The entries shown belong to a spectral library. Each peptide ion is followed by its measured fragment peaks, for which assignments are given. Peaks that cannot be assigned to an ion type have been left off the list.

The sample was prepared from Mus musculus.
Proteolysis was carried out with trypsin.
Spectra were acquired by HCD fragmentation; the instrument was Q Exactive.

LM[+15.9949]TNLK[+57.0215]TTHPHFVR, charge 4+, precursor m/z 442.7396
655.367[100] [y5]
328.187[60] [y5^2]
421.256[54] [y3]
558.315[43] [y4]
279.661[39] [y4^2]
175.119[36] [y1]
235.119[29] [int(HP)]
590.324[19] [y9^2]
994.522[14] [y8]
207.124[12] [int(HP-28)]
646.864[11] [y10^2]
893.475[11] [y7]
792.425[10] [y6]
497.764[10] [y8^2]
216.098[9] [int(TN)]
261.126[9] [b2]
274.187[8] [y2]
249.089[8] [int(M[+15.9949]T)]
158.092[7] [y1-17]
703.883[6] [y11^2]
396.719[6] [y6^2]
239.113[6] [int(TH)]
638.341[6] [y5-17]
197.128[6] [b2-64]
ID confidence: good, 90%

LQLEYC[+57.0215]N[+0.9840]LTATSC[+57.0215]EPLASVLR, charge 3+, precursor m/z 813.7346
755.475[100] [y7]
242.149[34] [b2]
1044.547[25] [y9]
1131.581[21] [y10]
884.517[21] [y8]
545.339[19] [y5]
1232.628[17] [y11]
474.302[14] [y4]
658.421[13] [y6]
1303.661[9] [y12]
175.118[9] [y1]
378.242[8] [y7^2]
355.232[7] [b3]
183.148[7] [int(PL-28)]
1404.714[7] [y13]
225.122[7] [b2-17]
243.133[6] [int(LE)]
484.275[5] [b4]
248.069[5] [int(SC[+57.0215])]
288.201[5] [y2]
922.398[5] [b7]
290.079[5] [int(C[+57.0215]E)]
439.127[5] [int(YC[+57.0215]N[+0.9840])]
387.270[4] [y3]
215.138[4] [int(LT)]
211.143[4] [int(PL)]
738.449[4] [y7-17]
1386.699[4] [y13-18]
1035.479[4] [b8]
904.385[4] [b7-18]
282.180[4] [int(PLA)]
1286.651[4] [y12-18 13C]
647.338[4] [b5]
173.091[4] [int(TA)]
1285.649[3] [y12-18]
197.127[3] [int(LT-18)]
ID confidence: firm, 99%